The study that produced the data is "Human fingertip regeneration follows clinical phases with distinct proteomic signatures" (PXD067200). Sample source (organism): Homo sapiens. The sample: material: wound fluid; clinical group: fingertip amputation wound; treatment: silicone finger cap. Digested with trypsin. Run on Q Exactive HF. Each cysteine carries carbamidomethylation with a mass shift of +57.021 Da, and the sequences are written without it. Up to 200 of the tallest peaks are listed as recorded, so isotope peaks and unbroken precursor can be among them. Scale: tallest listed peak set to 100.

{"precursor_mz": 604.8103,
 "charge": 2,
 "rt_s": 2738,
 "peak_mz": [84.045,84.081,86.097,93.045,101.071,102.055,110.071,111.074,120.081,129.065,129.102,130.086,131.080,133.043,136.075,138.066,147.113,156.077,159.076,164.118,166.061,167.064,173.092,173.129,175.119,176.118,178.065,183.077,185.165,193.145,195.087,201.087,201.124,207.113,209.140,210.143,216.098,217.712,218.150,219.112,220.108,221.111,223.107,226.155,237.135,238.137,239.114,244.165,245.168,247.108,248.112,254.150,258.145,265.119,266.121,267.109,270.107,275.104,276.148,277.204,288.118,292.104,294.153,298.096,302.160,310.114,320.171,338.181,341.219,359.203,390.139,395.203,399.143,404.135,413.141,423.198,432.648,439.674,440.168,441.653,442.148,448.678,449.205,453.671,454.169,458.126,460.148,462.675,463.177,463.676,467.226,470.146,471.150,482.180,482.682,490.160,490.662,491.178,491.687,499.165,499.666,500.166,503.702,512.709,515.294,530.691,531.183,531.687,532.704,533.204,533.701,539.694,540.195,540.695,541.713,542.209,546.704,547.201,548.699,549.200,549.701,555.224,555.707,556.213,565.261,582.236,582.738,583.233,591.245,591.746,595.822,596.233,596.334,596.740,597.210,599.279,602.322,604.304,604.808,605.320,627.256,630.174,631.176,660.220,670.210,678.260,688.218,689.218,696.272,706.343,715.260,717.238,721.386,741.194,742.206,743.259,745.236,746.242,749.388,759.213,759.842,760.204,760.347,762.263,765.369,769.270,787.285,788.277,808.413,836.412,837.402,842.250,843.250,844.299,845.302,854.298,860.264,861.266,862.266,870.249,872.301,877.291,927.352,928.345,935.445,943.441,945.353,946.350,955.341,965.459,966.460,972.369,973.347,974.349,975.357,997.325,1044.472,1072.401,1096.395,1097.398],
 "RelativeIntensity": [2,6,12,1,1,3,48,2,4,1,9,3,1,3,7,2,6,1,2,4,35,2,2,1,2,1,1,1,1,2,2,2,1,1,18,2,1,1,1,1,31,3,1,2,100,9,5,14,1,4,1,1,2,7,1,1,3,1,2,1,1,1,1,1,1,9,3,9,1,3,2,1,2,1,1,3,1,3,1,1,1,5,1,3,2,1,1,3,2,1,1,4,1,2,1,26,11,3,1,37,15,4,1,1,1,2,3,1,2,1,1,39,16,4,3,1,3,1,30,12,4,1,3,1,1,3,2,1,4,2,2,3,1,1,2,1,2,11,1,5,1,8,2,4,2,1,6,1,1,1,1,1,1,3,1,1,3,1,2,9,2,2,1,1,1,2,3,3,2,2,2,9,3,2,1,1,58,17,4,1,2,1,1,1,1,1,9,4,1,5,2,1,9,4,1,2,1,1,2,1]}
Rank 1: unknown